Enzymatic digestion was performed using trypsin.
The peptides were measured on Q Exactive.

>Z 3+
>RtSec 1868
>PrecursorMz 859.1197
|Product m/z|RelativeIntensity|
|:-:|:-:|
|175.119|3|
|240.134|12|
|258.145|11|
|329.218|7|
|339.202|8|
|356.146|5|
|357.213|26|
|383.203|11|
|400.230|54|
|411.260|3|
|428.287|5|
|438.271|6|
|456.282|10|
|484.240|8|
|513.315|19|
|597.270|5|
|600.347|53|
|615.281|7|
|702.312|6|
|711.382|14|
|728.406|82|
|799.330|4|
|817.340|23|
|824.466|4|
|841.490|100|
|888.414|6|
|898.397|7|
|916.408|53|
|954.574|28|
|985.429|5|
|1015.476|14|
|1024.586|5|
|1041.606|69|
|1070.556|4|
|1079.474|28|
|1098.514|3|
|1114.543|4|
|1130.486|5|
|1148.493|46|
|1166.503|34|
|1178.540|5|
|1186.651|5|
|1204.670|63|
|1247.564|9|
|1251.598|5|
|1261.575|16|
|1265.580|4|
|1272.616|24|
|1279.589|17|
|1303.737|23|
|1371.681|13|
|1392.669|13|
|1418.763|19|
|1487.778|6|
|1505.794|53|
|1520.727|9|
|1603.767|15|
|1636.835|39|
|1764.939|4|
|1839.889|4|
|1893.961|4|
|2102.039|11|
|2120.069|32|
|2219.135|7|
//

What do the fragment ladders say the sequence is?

The precursor appears at m/z 859.1197 with charge 3+; its neutral mass is 2574.337 Da.

y series, C-terminal residue first, counted from water plus a proton (19.018):
y1 175.119: +156.101 = R
y3 400.230: +225.111 = a gap that may be P + Q (this step gives no order)
y4 513.315: +113.085 = L/I
y5 600.347: +87.032 = S
y6 728.406: +128.059 = Q
y7 841.490: +113.084 = L/I
y8 954.574: +113.084 = L/I
y9 1041.606: +87.032 = S
y10 1204.670: +163.064 = Y
y11 1303.737: +99.067 = V
y12 1418.763: +115.026 = D
y13 1505.794: +87.031 = S
y14 1636.835: +131.041 = M
y15 1764.939: +128.104 = K
y 2120.069: +355.130 = an unread stretch
y 2219.135: +99.066 = V
How far from the last y ion to MH+? 356.21 = an unread stretch

b-ion series, N-terminus onward, starting at 1.007 (a proton):
b 258.145: +257.138 = a gap that may be E + K, or R + T (this step gives no order)
b 357.213: +99.068 = V
b 456.282: +99.069 = V
b 1070.556: +614.274 = an unread stretch
b 1272.616: +202.060 = a gap that may be A + M, or D + S (this step gives no order)
b 1371.681: +99.065 = V

Reading, N- to C-terminus: [gap 257.138]VV[gap 355.130]KMSDVYSLLQSL[gap 225.111]R (unresolved stretches are given as masses). Any L could be I.

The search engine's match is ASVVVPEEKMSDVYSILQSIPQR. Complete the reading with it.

ASV weighs 257.138, for the gap of 257.138.
PEE weighs 355.138, for the gap of 355.130.
PQ weighs 225.111, for the gap of 225.111.
Its calculated mass is 2574.336 Da, and the precursor gives 2574.337.

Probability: 0.99
What each peak is: 175.119 is y1, 400.230 is y3, 513.315 is y4, 600.347 is y5, 728.406 is y6, 841.490 is y7, 954.574 is y8, 1041.606 is y9, 1204.670 is y10, 1303.737 is y11, 1418.763 is y12, 1505.794 is y13, 1636.835 is y14, 1764.939 is y15, 1893.961 is y16, 2120.069 is y18, 2219.135 is y19, 258.145 is b3, 357.213 is b4, 456.282 is b5, 1070.556 is b10, 1272.616 is b12, 1371.681 is b13, 383.203 is y3-NH3, 711.382 is y6-NH3, 824.466 is y7-NH3, 1024.586 is y9-NH3, 1186.651 is y10-H2O, 1487.778 is y13-H2O, 240.134 is b3-H2O, 339.202 is b4-H2O, 438.271 is b5-H2O, 1603.767 is b15-H2O, 329.218 is a4, 428.287 is a5, 356.146 is internal PEE, 484.240 is internal PEEK, 615.281 is internal PEEKM, 702.312 is internal PEEKMS